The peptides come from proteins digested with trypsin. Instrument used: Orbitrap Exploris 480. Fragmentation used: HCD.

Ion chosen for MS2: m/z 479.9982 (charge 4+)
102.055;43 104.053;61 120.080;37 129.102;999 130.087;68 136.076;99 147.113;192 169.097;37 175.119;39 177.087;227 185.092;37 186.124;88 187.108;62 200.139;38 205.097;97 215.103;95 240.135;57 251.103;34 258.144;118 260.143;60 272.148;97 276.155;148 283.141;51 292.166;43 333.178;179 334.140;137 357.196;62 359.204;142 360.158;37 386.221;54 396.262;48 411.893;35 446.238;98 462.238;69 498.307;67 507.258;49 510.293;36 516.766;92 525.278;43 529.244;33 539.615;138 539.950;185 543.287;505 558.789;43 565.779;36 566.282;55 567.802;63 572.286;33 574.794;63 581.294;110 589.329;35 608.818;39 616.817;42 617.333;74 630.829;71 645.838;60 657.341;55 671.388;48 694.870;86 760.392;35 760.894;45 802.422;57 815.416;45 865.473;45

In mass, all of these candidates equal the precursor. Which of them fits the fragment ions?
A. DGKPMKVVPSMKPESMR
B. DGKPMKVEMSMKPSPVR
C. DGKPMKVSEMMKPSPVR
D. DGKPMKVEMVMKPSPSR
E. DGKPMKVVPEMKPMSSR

DGKPMKVEMVMKPSPSR (D). How many b and y ions does each candidate match? 9 for A, 11 for B, 10 for C, 16 for D and 9 for E.

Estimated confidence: 99%
Labelled peaks: 102.06 [imm(E)]; 104.05 [imm(M)]; 175.12 [y1]; 272.15 [y5++]; 283.14 [b3-H2O]; 357.20 [int(KPM)]; 359.20 [y3]; 360.16 [int(VEM)]; 446.24 [y4]; 507.26 [y13+++]; 516.77 [y9++]; 525.28 [y5-H2O]; 529.24 [b5]; 539.62 [y14+++]; 539.95 [y14+++ iso1]; 543.29 [y5]; 572.29 [y10-H2O++]; 581.29 [y10++]; 630.83 [y11++]; 657.34 [b6]; 671.39 [y6]; 694.87 [y12++]; 760.39 [y13++]; 760.89 [y13++ iso1]; 802.42 [y7]